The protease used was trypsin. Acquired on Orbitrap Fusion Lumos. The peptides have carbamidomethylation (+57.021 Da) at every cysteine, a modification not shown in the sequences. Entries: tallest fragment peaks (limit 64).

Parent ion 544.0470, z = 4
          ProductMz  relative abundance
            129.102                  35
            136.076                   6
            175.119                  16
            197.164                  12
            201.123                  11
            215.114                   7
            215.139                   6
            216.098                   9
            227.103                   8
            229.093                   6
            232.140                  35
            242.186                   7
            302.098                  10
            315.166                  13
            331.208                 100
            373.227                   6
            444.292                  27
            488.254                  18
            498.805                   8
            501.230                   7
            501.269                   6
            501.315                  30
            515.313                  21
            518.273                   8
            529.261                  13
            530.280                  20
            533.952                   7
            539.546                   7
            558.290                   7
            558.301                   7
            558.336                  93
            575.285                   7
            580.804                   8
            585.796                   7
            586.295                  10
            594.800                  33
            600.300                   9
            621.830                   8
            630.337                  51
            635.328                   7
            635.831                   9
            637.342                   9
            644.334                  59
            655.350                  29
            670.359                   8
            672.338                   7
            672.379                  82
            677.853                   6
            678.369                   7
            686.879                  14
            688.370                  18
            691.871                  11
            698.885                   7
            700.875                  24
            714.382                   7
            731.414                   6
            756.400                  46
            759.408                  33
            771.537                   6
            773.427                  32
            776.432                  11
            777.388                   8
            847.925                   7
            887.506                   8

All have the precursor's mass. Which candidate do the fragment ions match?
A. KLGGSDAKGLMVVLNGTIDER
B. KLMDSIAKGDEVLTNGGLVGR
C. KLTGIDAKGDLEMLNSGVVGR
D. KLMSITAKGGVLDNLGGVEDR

Option: B; peptide: KLMDSIAKGDEVLTNGGLVGR. Series b and y, matched ions: 5 for A, 21 for B, 6 for C and 4 for D.

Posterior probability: 99%
Fragment ions: y1 = 175.119, internal SI = 201.123, y2-NH3 = 215.114, internal LT = 215.139, internal TN = 216.098, internal NGG = 229.093, y2 = 232.140, b2 = 242.186, internal GDE = 302.098, y3 = 331.208, b3 = 373.227, y4 = 444.292, b4 = 488.254, b14+++ = 501.269, y5 = 501.315, b10++ = 530.280, precursor-H2O++++ = 539.546, b16+++ = 558.290, y6 = 558.336, b5 = 575.285, b11-H2O++ = 585.796, b11-H2O++ M+1 = 586.295, b11++ = 594.800, b12-H2O++ = 635.328, b12-H2O++ M+1 = 635.831, b12++ = 644.334, y7-NH3 = 655.350, b6-H2O = 670.359, y7 = 672.379, b6 = 688.370, b13-H2O++ = 691.871, y14-H2O++ = 698.885, b13++ = 700.875, a7 = 731.414, y8-NH3 = 756.400, b7 = 759.408, y8 = 773.427, b8 = 887.506